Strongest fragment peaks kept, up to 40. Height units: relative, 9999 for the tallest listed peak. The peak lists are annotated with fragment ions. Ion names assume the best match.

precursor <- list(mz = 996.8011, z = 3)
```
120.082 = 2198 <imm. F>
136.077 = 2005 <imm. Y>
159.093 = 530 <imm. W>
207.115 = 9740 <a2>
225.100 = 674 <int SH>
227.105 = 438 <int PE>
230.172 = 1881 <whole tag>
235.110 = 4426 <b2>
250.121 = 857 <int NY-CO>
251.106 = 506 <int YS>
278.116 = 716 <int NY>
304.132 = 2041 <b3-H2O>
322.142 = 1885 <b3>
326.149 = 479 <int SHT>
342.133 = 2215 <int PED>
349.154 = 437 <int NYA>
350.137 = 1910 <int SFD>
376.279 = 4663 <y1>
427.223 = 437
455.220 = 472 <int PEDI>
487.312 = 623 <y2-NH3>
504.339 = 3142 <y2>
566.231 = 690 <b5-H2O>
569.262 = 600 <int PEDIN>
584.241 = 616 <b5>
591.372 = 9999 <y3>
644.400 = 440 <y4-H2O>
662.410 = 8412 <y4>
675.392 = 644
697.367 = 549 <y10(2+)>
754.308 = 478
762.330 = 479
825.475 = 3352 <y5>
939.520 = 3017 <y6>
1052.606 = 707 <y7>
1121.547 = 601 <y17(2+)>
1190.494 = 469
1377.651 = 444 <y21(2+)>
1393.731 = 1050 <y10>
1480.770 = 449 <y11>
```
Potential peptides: {"SFSFDYSYWSHTSPEDINYASQK(+229.16)": "firm"}
Precursor neutral mass: 2987.381 Da | Residues whose order the peaks leave open: S1-F2, F4-D5, S7-T12, P14-D16

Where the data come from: Sample from Sus scrofa. Enzymatic digestion was performed using trypsin. Tandem mass spectra were obtained on LTQ Orbitrap Velos by means of HCD fragmentation.